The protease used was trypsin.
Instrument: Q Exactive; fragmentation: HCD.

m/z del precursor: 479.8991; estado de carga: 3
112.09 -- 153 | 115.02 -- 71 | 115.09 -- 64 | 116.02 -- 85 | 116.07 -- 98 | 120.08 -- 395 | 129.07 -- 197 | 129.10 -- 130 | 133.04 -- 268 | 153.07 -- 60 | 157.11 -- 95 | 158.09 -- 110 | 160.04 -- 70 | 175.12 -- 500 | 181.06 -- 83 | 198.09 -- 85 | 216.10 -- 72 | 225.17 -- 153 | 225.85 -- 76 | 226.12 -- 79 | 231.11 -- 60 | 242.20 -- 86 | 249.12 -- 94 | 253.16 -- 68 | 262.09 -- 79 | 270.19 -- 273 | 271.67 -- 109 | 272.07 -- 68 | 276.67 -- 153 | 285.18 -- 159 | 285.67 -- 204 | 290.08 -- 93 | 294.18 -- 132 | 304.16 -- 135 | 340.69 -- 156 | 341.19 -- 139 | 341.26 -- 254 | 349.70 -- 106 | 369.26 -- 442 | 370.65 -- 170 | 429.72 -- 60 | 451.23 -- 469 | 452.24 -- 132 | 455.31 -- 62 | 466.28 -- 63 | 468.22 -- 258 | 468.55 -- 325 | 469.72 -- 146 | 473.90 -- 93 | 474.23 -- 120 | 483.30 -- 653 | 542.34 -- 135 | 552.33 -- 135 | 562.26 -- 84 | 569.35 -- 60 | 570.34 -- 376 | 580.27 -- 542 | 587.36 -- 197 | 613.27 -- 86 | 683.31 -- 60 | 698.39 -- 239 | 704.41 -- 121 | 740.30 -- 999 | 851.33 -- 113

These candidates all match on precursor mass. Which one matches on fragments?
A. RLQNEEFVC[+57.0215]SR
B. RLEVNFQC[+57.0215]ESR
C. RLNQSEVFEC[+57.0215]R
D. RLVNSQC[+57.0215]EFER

Answer: D (RLVNSQC[+57.0215]EFER).

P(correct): 0.99
Labelled peaks: 112.09 imm(R-NH3) | 120.08 imm(F) | 133.04 imm(C(cam)) | 157.11 y1-H2O | 158.09 y1-NH3 | 175.12 y1 | 198.09 int. SQ-H2O | 216.10 int. SQ | 226.12 y3++ | 242.20 a2 | 253.16 b2-NH3 | 262.09 int. C[+57.0215]E-CO | 270.19 b2 | 272.07 int. C[+57.0215]E-H2O | 276.67 b5-H2O++ | 285.67 b5++ | 290.08 int. C[+57.0215]E | 304.16 y2 | 340.69 b6-H2O++ | 341.19 b6-NH3++ | 341.26 a3 | 349.70 b6++ | 369.26 b3 | 370.65 y5++ | 429.72 b7++ | 451.23 y3 | 455.31 a4 | 466.28 b4-NH3 | 473.90 prec-H2O+++ | 474.23 prec-NH3+++ | 483.30 b4 | 542.34 a5 | 552.33 b5-H2O | 562.26 y4-H2O | 570.34 b5 | 580.27 y4 | 698.39 b6 | 740.30 y5 | 851.33 y6-NH3